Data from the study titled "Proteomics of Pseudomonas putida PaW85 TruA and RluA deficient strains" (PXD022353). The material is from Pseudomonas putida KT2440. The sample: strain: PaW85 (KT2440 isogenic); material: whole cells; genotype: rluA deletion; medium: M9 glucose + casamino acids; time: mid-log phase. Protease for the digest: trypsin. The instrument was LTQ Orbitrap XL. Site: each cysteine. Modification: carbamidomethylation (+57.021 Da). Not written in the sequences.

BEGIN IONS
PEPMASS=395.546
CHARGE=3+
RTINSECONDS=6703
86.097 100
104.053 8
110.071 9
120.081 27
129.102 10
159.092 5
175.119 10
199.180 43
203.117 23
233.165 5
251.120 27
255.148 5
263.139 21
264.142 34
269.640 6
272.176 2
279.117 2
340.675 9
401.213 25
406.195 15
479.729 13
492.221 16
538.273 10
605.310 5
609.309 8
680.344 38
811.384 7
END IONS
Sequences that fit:
1) LLFMAAHPER (confidence 99%)
Modified residues: none
Formula: C54H85N15O13S
Share of listed intensity explained: 74%
Bonds covered: 7 of 9
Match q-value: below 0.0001
Taxon: Pseudomonas putida
Neutral mass: 1183.616 Da
Ions assigned: 86.097: imm. L/I; 104.053: imm. M; 110.071: imm. H; 120.081: imm. F; 175.119: y1; 199.180: a2; 251.120: internal FM-CO; 269.640: y4²⁺; 279.117: internal FM; 340.675: y6²⁺; 401.213: y3; 406.195: y7²⁺; 479.729: y8²⁺; 538.273: y4; 609.309: y5; 680.344: y6; 811.384: y7